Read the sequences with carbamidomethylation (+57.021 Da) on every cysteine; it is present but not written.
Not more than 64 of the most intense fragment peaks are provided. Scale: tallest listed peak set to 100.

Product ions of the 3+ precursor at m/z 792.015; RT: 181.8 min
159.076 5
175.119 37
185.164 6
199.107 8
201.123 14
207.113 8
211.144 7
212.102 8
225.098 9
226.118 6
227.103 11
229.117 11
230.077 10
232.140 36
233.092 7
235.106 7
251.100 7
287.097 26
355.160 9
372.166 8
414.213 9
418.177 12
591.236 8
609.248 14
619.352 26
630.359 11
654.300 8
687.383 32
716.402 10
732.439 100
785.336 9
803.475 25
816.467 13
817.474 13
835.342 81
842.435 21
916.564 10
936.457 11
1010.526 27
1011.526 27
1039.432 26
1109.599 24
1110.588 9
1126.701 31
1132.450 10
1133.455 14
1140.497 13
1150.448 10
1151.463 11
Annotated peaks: {"y1 +R": 175.119, "y2 +G": 232.140, "y5 +MMD": 609.248, "y7 +PE": 835.342, "y7^2": 418.177, "y9 +GF": 1039.432, "b2 +DN": 230.077, "b3 +G": 287.097, "y5-H2O": 591.236}
Plausible peptides:
1. DNGISAVEVADYTGFPEMMDGR (prob. 90%)
Formula: C100H152N26O37S2
Monoisotopic mass: 2373.0253 Da
Intensity explained: 29%
Cleavages seen: 7 of 21
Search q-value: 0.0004
From protein: Bifunctional purine biosynthesis protein PurH (purH, Q9HUV9)
Organism: Pseudomonas aeruginosa
Observed mass: 2373.023 Da
Apparently also in the isolation window: HSFPQGMDYSIVYDPTIFVR, 3+, precursor 791.38. Ions: b2 225.098, b3 372.166, b6 654.300, y6 732.439, b7 785.336, y8 1010.526, y9 1109.599

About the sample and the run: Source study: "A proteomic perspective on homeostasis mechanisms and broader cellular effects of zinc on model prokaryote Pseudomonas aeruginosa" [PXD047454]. The sample under study is from Pseudomonas aeruginosa PAO1. Sample conditions: material: cells; medium: M9 minimal medium; time: 16 h (mid-log phase). Proteins were digested with trypsin. Recorded on Q Exactive.